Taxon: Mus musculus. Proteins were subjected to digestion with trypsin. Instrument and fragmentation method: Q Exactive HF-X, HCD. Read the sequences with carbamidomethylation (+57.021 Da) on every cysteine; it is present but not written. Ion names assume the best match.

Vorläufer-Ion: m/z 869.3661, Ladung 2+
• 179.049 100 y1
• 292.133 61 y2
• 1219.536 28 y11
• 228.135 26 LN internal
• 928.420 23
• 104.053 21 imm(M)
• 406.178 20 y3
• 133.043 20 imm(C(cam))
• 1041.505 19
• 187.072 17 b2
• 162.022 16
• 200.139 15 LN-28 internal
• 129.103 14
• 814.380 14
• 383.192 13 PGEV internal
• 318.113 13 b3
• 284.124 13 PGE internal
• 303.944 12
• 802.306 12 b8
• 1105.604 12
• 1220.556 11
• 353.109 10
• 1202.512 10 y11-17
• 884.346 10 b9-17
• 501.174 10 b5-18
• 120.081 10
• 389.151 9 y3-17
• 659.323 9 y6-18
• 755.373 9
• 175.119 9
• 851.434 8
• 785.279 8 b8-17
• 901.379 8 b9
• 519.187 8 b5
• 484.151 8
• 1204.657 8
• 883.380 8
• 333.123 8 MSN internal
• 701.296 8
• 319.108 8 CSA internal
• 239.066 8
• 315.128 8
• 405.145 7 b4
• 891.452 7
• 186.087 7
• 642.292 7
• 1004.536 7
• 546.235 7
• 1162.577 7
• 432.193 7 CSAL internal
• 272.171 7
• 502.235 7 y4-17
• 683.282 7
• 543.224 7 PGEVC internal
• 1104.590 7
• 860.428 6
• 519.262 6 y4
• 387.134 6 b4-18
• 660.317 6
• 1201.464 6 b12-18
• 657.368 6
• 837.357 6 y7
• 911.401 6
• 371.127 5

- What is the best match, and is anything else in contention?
  GEMSNPGEVCSALNLC
Estimated probability: 99%

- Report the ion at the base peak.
  The peak at m/z 179.049 is the ion y1, which here means the last residue (C), charge 1+.

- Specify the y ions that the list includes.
  y1, y2, y3, y4, y7 and y11.